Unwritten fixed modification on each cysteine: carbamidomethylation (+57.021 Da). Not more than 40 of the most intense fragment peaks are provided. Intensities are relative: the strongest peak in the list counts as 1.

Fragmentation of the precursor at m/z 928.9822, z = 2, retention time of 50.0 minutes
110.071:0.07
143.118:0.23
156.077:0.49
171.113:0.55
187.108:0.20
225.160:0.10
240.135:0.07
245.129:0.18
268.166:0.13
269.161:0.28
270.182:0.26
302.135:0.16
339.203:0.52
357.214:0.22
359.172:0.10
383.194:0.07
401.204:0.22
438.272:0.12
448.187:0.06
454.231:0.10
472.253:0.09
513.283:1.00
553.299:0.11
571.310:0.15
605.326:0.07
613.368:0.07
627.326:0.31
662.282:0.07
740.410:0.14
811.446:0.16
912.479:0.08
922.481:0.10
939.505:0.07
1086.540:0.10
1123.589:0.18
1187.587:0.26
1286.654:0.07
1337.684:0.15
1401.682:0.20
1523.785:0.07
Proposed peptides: {"AVVSVDVTM(+15.99)QALNPFIH": "firm"}
Modified residues: oxidation on M9
Chemical formula: C83H133N21O25S
Precursor mass error: -0.2 ppm
Bond coverage: 14 of 16
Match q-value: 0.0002
Assigned peaks: 110.07 -> imm. H, 143.12 -> a2, 156.08 -> y1, 171.11 -> b2, 187.11 -> VS internal, 245.13 -> PF internal, 269.16 -> y2, 270.18 -> b3, 302.14 -> SVD internal, 339.20 -> b4-H2O, 357.21 -> b4, 359.17 -> NPF internal, 401.20 -> VSVD internal, 438.27 -> b5-H2O, 448.19 -> TM(+15.99)QA internal, 472.25 -> LNPF internal, 513.28 -> y4, 553.30 -> b6-H2O, 571.31 -> b6, 627.33 -> y5, 740.41 -> y6, 811.45 -> y7, 922.48 -> y8-NH3, 939.51 -> y8, 1086.54 -> y9, 1123.59 -> y10-CH4SO, 1187.59 -> y10, 1286.65 -> y11, 1337.68 -> y12-CH4SO, 1401.68 -> y12, 1523.79 -> y14-CH4SO

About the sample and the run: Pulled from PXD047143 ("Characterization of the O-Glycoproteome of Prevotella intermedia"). The analysed material came from Prevotella intermedia ATCC 25611 = DSM 20706. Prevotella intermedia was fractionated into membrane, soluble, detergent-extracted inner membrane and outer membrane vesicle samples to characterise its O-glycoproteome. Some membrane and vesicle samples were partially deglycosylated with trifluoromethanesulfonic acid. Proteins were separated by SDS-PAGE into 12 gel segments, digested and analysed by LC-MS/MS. Sample details: strain: ATCC 25611. Cleavage enzyme: trypsin. MS/MS acquired on Orbitrap Fusion Lumos.